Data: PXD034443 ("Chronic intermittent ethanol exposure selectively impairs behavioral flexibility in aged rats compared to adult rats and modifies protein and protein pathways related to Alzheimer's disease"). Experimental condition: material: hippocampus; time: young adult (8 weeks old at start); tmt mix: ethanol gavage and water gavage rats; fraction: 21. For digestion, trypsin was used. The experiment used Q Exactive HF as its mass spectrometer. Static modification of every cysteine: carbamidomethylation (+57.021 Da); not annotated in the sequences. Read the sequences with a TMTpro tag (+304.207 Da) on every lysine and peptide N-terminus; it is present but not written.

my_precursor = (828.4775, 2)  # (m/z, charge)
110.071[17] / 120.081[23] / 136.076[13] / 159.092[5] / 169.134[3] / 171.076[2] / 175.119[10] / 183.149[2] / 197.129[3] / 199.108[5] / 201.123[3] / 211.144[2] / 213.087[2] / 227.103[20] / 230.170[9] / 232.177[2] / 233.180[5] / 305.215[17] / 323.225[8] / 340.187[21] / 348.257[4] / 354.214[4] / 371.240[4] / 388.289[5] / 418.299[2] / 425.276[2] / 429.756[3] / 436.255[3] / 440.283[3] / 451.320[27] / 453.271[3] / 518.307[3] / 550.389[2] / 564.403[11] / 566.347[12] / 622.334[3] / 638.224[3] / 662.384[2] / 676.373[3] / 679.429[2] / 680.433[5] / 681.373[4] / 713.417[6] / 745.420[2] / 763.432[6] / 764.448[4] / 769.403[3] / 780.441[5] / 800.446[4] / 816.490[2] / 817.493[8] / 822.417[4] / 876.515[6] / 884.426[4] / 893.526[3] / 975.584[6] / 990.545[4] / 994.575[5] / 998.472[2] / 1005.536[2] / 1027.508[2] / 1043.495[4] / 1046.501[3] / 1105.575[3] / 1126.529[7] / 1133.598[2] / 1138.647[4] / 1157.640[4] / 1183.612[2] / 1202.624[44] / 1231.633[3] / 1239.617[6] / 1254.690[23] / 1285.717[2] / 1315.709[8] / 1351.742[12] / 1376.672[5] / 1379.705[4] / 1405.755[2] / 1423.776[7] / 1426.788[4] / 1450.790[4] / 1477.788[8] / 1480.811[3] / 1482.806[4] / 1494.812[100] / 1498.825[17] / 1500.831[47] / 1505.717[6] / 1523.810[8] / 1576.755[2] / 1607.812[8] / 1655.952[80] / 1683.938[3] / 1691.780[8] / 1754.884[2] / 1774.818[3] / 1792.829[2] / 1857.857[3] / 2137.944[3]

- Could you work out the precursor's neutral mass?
  Mass (neutral) 1654.940 Da, computed as (m/z − 1.00728) × 2.

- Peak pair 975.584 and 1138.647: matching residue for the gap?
  Observed difference: 163.063. Matching residue: tyrosine (Y). Residue mass: 163.063.

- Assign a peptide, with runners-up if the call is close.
  PPYTIVYFPVR 0.99

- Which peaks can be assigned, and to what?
  175.119 y1+
371.240 y3+
518.307 y4+
681.373 y5+
780.441 y6+
893.526 y7+
994.575 y8+
1157.640 y9+
1254.690 y10+
662.384 b3+
763.432 b4+
876.515 b5+
975.584 b6+
1138.647 b7+
1285.717 b8+
354.214 y3-NH3+
745.420 b4-H2O+
1655.952 precursor+
120.081 imm. F
136.076 imm. Y
305.215 cleaved tag

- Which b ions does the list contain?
  b3, b4, b5, b6, b7 and b8.

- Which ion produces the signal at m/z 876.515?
  m/z 876.515: b5+, the first 5 residues (PPYTI), charge 1+.

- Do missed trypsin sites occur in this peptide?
  Zero.